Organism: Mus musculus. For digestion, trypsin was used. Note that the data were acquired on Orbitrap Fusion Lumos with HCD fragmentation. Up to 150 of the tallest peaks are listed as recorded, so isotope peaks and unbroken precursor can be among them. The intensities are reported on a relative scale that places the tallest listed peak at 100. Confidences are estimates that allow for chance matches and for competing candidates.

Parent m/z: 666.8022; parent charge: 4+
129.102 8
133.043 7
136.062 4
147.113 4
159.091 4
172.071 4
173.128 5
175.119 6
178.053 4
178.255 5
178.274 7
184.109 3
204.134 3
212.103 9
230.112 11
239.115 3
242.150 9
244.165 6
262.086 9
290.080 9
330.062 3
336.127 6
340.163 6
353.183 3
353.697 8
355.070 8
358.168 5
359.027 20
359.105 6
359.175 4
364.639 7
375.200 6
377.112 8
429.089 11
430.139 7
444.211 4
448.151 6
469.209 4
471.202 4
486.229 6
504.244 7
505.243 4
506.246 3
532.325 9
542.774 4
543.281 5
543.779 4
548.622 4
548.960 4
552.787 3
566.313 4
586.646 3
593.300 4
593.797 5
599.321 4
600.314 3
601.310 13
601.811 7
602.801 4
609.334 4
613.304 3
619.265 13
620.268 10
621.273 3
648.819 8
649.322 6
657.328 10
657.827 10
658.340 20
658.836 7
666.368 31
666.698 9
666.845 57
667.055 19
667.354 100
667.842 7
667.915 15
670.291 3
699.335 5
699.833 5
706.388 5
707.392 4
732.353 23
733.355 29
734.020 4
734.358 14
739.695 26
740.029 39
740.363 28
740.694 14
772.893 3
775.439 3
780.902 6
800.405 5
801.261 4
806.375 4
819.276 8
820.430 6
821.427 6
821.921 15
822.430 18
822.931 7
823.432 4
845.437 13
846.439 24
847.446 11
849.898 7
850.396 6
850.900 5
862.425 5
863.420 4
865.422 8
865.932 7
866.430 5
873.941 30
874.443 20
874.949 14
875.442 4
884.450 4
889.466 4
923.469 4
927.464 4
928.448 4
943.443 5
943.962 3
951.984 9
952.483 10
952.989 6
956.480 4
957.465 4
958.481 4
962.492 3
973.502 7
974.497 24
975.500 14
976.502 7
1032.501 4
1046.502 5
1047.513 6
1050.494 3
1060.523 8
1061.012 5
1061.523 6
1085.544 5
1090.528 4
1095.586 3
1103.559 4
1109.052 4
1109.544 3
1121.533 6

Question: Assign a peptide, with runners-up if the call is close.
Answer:
  C[Carbamidomethyl]ESAPGC[Carbamidomethyl]GVWQRPMIDNPNYKGK (confidence 90%)

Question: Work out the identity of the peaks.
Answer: 147.113 = y1, 204.134 = y2, 609.334 = y5, 706.388 = y6, 353.697 = y6++, 820.430 = y7, 780.902 = y13++, 873.941 = y14++, 923.469 = y15++, 951.984 = y16++, 739.695 = y19+++, 290.080 = b2, 377.112 = b3, 448.151 = b4, 819.276 = b8, 129.102 = y1-H2O, 865.422 = y14-NH3++, 359.105 = b3-H2O, 430.139 = b4-H2O, 801.261 = b8-H2O, 133.043 = a1, 262.086 = a2, 471.202 = int. PGC[Carbamidomethyl]GV, 159.091 = Imm-W, 707.392 = y6 M+1, 740.029 = y19+++ M+1, 740.363 = y19+++ M+2, 740.694 = y19+++ M+3, 821.427 = y7 M+1, 874.443 = y14++ M+1, 874.949 = y14++ M+2, 952.483 = y16++ M+1, 952.989 = y16++ M+2
Probable second peptide in the scan: GATQQILDEAER (2+), giving 175.119 = y1, 230.112 = b3, 375.200 = y3, 486.229 = b5, 504.244 = y4, 619.265 = y5, 732.353 = y6, 845.437 = y7